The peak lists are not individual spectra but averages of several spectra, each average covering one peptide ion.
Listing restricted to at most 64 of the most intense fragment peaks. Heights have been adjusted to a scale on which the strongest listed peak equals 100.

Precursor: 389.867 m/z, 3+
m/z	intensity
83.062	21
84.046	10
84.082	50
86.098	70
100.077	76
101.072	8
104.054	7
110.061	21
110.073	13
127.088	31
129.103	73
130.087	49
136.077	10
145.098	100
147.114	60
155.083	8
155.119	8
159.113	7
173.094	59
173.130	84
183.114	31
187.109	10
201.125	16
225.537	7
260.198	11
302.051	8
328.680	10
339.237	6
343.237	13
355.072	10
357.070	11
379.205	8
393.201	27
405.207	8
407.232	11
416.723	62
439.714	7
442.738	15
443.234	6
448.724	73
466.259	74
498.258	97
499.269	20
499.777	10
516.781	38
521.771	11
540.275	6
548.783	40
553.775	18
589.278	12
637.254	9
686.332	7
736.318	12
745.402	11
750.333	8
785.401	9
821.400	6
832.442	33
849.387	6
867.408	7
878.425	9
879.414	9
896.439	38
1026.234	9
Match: ATVSMRDM(ox)LK, 0.80; else ATVSM(ox)RDMLK, 0.20
From protein: Small ribosomal subunit protein uS2 (rpsB, P0A7V0); Residues: 2-11
Fragment matches, assuming the first:
m/z 84.082: immonium K-NH3
m/z 86.098: immonium L/I
m/z 104.054: immonium M
m/z 129.103: y1-H2O
m/z 130.087: y1-NH3
m/z 145.098: a2
m/z 147.114: y1
m/z 155.083: b2-H2O
m/z 159.113: int VS-CO
m/z 173.094: b2
m/z 173.130: int TV-CO
m/z 183.114: int TV-H2O
m/z 187.109: int VS
m/z 201.125: int TV
m/z 260.198: y2
m/z 343.237: y3-CH4SO
m/z 405.207: y6²⁺
m/z 407.232: y3
m/z 416.723: y7-CH4SO²⁺
m/z 439.714: y7-H2O²⁺
m/z 448.724: y7²⁺
m/z 466.259: y8-CH4SO²⁺
m/z 498.258: y8²⁺
m/z 516.781: y9-CH4SO²⁺
m/z 548.783: y9²⁺
m/z 745.402: y6-CH4SO
m/z 832.442: y7-CH4SO
m/z 878.425: y7-H2O
m/z 879.414: y7-NH3
m/z 896.439: y7

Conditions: The specimen is from Escherichia coli. MS2 fragmentation method: HCD.